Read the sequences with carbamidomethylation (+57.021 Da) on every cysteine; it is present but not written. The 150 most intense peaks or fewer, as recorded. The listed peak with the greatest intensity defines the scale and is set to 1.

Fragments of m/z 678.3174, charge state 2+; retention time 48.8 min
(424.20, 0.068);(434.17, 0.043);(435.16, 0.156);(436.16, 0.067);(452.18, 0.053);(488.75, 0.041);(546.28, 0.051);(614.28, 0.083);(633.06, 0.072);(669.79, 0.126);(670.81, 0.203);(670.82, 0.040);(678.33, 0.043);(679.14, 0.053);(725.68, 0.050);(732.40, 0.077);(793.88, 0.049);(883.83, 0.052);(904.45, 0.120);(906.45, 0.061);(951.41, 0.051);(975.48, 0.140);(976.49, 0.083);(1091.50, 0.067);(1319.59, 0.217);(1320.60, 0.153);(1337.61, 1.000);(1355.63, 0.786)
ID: QHDAPFNWGQR
How sure: high, 90%
Close rivals: none close
Modifications: none
Formula: C60H82N20O17
Monoisotopic mass: 1354.6167 Da
Error: +2.6 ppm
Backbone bonds with an ion: 4 of 10
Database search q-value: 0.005
Observed mass: 1354.620 Da
Matched peaks: 1355.63 -> parent; 435.16 -> b(4)-NH3; 975.48 -> y(8); 904.45 -> y(7); 614.28 -> y(10)^2; 976.49 -> y(8) iso1; 424.20 -> a(4); 436.16 -> b(4)-NH3 iso1; 452.18 -> b(4); 546.28 -> y(4); 434.17 -> b(4)-H2O

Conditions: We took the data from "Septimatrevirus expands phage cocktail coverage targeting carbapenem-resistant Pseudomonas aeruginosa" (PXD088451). Septimatrevirus and Pbunavirus phages were isolated and characterized for host range against carbapenem-resistant Pseudomonas aeruginosa, cytotoxicity and cocktail stability. Proteomics was used to characterize a purified phage preparation (virion proteins); a single run is deposited. Protease for the digest: trypsin. Data were collected on timsTOF HT.